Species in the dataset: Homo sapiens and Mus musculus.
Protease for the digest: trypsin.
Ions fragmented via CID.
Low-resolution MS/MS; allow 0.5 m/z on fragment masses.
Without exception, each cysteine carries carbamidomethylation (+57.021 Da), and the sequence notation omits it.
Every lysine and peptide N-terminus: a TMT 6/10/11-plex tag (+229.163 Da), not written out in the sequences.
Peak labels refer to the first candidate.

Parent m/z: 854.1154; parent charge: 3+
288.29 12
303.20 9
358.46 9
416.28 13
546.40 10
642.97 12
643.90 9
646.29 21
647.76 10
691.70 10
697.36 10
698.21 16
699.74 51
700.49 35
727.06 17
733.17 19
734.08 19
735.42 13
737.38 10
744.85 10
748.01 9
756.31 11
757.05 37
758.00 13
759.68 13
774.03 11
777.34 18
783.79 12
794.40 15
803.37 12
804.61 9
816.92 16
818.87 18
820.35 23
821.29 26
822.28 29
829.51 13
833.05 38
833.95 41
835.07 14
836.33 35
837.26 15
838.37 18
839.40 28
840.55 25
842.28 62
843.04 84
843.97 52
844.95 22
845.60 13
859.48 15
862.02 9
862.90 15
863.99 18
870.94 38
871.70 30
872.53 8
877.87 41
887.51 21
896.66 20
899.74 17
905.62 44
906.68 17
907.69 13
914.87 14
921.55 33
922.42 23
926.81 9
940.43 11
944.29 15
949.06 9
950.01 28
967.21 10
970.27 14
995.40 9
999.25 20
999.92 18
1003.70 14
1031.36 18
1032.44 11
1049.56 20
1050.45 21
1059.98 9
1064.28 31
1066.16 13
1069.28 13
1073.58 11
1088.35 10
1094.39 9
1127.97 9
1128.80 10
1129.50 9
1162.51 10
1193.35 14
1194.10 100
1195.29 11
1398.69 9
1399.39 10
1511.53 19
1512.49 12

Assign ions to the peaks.
| m/z | ion |
|---|---|
| 288.29 | y(2) |
| 416.28 | y(3) |
| 646.29 | y(5) |
| 820.35 | y(7) |
| 921.55 | y(8) |
| 1049.56 | y(9) |
| 1162.51 | y(10) |
| 887.51 | b(6) |
| 1398.69 | b(11) |
| 699.74 | b(11) 2+ |
| 870.94 | b(14) 2+ |
| 1194.10 | b(20) 2+ |
| 803.37 | y(7)-NH3 |
| 905.62 | b(15)-H2O 2+ |
| 1064.28 | b(18)-H2O 2+ |
| 922.42 | y(8) isotope |

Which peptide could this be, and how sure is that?
LLNETSGPEDLIQTSSTEQLR (99%)

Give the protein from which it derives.
Dual E2 ubiquitin-conjugating enzyme/E3 ubiquitin-protein ligase BIRC6 (Birc6, O88738, Mus musculus), residues 2018 to 2038.

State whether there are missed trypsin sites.
There are none.